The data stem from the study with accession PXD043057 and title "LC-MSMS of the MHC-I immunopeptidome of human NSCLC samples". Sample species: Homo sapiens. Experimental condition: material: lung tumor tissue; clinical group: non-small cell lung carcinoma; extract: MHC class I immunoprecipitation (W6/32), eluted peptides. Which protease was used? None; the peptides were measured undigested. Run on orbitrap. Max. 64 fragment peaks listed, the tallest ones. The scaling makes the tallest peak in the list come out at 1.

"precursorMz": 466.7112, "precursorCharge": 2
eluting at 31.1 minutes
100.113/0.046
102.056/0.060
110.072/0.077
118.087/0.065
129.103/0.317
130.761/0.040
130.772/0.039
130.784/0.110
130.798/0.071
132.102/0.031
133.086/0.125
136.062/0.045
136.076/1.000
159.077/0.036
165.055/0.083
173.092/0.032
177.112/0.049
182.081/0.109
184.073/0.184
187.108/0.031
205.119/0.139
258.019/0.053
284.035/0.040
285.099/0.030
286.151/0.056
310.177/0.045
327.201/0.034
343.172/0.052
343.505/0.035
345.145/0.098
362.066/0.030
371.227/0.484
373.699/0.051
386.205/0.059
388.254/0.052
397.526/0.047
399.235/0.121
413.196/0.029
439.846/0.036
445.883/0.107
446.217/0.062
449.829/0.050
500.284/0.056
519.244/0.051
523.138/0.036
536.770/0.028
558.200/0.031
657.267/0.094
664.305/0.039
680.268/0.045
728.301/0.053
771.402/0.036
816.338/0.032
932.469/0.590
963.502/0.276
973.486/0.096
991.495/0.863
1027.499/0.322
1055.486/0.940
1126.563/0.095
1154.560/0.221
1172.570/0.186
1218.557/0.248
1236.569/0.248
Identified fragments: 102.056 imm(E), 110.072 imm(H), 118.087 y1+, 187.108 y2-H2O+, 205.119 y2+, 558.200 b5+, 657.267 b6+, 664.305 b7-CH4SO+, 728.301 b7+
Interpretation: SHM(ox)EGVASV (0.90)
Mods: oxidation on M3 | Formula: C37H61N11O15S | Calculated mass: 931.4069 Da | Matched intensity: 7% | Cleavages seen: 4 of 8 | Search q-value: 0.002 | Protein's organism: Homo sapiens | Neutral mass: 931.408 Da